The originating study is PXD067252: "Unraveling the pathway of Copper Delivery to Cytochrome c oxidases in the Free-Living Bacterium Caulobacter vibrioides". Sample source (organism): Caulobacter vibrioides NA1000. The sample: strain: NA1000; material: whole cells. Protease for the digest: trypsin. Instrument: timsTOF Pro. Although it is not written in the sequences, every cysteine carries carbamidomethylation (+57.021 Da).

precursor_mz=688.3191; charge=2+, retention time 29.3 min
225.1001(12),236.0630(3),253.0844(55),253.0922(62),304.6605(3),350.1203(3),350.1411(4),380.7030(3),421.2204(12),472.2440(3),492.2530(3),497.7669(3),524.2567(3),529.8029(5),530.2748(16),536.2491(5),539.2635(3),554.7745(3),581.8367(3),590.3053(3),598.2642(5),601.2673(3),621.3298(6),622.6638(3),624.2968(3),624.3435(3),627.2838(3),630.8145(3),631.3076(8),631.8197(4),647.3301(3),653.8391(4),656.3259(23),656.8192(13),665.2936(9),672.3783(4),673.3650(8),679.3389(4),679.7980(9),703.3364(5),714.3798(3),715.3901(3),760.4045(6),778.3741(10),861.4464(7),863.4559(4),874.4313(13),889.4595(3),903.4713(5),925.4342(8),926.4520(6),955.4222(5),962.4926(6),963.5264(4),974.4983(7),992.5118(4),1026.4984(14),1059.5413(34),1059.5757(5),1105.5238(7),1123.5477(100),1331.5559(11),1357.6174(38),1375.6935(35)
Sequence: DHPTFIEDVM[+15.9949]R
Est. probability: 99%
Elemental formula: C59H90N16O20S | Monoisotopic mass: 1374.6238 Da | Bond coverage: 9 of 10 | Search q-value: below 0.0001 | Protein match: Ribonucleoside-diphosphate reductase (CCNA_03607, A0A0H3CC10) | Position in protein: 339-349 | Protein's organism: Caulobacter vibrioides | Observed mass: 1374.624 Da | Order taken from the database: V9-M10
What each peak is: y(3) +VM[+15.9949]R (421.2204), y(4) +D (536.2491), y(5) +E (665.2936), y(6) +I (778.3741), y(7) +F (925.4342), y(8) +T (1026.4984), y(9) +P (1123.5477), y(10)^2+ +H (630.8145), b(2) +DH (253.0922), b(3) +P (350.1411), b(5) +TF (598.2642), b(8) +IED (955.4222), b(10)^2+ +VM[+15.9949] (601.2673), y(6)-CH4SO (714.3798), y(7)-CH4SO (861.4464), y(8)-CH4SO (962.4926), y(9)-H2O (1105.5238), a(2) (225.1001), p-CH4SO^2+ (656.3259), p-NH3^2+ (679.7980)